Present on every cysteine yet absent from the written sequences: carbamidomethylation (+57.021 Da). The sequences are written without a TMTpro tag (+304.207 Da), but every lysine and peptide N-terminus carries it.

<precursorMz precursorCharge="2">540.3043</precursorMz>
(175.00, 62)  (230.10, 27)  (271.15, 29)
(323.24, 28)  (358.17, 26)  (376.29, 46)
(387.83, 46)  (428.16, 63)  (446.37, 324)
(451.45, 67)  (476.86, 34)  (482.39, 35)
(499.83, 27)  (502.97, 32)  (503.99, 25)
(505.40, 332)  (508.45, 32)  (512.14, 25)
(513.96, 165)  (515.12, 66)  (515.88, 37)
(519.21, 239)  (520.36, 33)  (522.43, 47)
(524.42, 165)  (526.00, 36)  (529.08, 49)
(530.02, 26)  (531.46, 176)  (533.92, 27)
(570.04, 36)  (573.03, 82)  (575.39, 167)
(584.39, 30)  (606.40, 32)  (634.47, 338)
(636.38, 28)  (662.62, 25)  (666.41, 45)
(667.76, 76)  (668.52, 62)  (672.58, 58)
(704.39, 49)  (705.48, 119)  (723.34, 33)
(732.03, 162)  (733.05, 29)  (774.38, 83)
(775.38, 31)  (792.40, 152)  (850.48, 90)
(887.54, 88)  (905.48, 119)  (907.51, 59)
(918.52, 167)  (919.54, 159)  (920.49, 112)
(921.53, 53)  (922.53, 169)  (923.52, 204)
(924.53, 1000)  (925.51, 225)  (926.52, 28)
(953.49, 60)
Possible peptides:
- AEEASLR, probability 0.99
Modifications: only the fixed ones
Elemental formula: C39[13C]7H79N11[15N]2O16
Theoretical neutral mass: 1078.5943 Da
Precursor error: -0.3 ppm
Matched intensity: 32%
Bonds covered: 6 of 6
Precursor neutral mass: 1078.594 Da
Stretches of unproven order: none
Assigned peaks: 376.29 (b1) | 446.37 (y4) | 505.40 (b2) | 531.46 (parent-18^2) | 575.39 (y5) | 606.40 (a3) | 634.47 (b3) | 704.39 (y6) | 705.48 (b4) | 774.38 (b5-18) | 775.38 (b5-18+i) | 792.40 (b5) | 887.54 (b6-18) | 905.48 (b6)

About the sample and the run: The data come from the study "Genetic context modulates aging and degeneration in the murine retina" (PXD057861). Biological source: Mus musculus. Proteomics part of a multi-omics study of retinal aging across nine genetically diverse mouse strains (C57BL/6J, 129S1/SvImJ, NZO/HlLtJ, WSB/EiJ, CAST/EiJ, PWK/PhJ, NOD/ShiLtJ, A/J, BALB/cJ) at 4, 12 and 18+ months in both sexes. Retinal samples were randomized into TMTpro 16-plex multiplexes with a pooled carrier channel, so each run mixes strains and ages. Sample conditions: material: retina; mixed conditions: nine mouse strains at 4, 12 and 18 months, both sexes, plus pooled carrier channel. Protein digestion was performed with trypsin. Run on Orbitrap Eclipse, fragmented with CID. Fragments were measured at unit resolution, so match them within 0.5 m/z.